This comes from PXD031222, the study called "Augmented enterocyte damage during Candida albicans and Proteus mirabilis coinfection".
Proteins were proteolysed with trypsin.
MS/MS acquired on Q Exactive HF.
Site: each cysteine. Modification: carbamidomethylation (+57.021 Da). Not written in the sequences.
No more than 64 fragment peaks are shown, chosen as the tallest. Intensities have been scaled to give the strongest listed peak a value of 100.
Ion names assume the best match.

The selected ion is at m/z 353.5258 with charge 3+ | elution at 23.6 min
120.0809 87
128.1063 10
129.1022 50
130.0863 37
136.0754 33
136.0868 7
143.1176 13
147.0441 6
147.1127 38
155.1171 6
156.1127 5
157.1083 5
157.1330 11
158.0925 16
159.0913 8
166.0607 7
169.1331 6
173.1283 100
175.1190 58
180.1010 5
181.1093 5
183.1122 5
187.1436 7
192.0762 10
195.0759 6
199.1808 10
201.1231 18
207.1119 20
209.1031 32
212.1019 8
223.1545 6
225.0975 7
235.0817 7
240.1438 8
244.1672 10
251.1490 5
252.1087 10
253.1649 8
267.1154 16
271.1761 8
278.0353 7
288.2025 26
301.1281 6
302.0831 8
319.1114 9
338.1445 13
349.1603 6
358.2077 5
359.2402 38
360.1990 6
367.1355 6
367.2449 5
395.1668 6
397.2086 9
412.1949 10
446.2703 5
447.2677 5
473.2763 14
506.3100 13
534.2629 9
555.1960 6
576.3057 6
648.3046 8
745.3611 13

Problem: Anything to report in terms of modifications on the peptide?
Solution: No, none.

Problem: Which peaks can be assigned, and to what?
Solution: 147.11 is y1 +K | 397.21 is y3 +SY | 534.26 is y4 +H | 648.30 is y5 +N | 745.36 is y6 +P | 201.12 is b2 +SL | 129.10 is y1-H2O | 130.09 is y1-NH3 | 183.11 is b2-H2O | 173.13 is a2 | 349.16 is internal PNH | 136.08 is imm. Y

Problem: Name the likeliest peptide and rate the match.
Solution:
  SLIPNHSYK: 99%
Likely also present: AHEGCFALR/3 at m/z 354.17, with 175.12 is y1 | 209.10 is b2 | 288.20 is y2 | 338.14 is b3 | 359.24 is y3 | 395.17 is b4 | 506.31 is y4 | 555.20 is b5